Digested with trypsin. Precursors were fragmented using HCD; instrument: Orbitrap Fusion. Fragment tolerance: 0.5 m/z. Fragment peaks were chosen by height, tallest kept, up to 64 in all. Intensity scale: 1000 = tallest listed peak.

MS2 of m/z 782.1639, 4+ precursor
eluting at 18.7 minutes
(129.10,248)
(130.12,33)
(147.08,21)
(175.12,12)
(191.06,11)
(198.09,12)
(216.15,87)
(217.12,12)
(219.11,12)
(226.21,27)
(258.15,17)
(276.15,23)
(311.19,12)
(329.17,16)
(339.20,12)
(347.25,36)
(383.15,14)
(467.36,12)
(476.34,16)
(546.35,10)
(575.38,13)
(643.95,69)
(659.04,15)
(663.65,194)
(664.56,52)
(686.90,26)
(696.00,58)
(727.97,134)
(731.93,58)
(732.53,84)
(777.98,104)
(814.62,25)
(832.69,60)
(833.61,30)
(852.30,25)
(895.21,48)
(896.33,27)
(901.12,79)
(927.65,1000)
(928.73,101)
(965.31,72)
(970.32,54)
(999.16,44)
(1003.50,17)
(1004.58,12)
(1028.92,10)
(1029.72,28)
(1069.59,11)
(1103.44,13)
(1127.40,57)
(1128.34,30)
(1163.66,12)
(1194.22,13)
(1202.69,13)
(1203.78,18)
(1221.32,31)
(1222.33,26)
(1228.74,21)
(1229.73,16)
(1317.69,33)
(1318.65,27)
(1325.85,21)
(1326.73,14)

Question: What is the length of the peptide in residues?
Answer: 29 residues.

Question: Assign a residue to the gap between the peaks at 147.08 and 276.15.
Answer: The interval measures 129.07 and matches glutamate (E), residue mass 129.04.

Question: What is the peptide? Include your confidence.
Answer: MSKPGAISTPVKHVDDHPPKAVEEVTVEK (confidence 0.99)

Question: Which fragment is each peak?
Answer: 129.10 (y1-H2O), 147.08 (y1), 276.15 (y2), 347.25 (b3), 643.95 (y17^3), 663.65 (y12^2), 731.93 (y13^2), 777.98 (precursor-H2O^4), 814.62 (y22^3), 832.69 (b16^2), 852.30 (y23^3), 895.21 (y25^3), 901.12 (b17^2), 927.65 (y26^3), 965.31 (y17^2), 999.16 (y28^3), 1127.40 (y20^2), 1221.32 (y22^2), 1228.74 (y11), 1229.73 (y11 iso1)

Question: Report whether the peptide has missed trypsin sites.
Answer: 2 left uncut: after K12 and K20.

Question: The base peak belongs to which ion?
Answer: The peak at m/z 927.65 is y26^3: the last 26 residues (PGAISTPVKHVDDHPPKAVEEVTVEK), charge 3+.

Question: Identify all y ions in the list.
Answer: y1, y2, y11, y12, y13, y17, y20, y22, y23, y25, y26 and y28.